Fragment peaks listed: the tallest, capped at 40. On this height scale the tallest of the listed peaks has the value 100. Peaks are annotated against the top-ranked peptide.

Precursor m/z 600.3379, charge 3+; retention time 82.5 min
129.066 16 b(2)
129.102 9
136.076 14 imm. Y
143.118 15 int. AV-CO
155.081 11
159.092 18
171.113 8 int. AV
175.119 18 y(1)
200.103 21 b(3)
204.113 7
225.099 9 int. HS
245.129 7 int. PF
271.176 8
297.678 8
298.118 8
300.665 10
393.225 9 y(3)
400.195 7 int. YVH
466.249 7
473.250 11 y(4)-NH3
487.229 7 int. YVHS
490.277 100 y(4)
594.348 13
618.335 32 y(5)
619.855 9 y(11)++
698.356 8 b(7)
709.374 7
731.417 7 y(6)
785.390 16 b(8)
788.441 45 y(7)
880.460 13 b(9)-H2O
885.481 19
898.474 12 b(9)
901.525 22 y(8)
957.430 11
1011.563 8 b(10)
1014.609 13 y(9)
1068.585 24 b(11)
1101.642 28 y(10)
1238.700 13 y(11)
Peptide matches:
* AGAVYVHSLLGIQPFAR | 99%
PTMs: none
Formula: C84H131N23O21
Monoisotopic mass: 1797.9890 Da
Mass error: +1.6 ppm
Intensity explained: 78%
Bonds covered: 12 of 16
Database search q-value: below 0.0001
Protein match: Hydroxymethylglutaryl-CoA synthase (IGS65_003480, A0AAX1K430)
Protein positions: 87-103
Observed mass: 1797.992 Da

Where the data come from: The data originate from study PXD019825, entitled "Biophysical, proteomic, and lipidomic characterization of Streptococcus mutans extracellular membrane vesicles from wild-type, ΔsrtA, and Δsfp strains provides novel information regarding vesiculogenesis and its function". The biological material was derived from Streptococcus mutans serotype C. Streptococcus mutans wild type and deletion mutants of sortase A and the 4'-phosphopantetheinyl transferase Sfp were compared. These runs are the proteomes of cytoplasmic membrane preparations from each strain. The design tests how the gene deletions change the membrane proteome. Sample conditions: material: cytoplasmic membrane; medium: Terleckyj defined medium; genotype: wild type. Digestion: trypsin. Acquired on Q Exactive HF.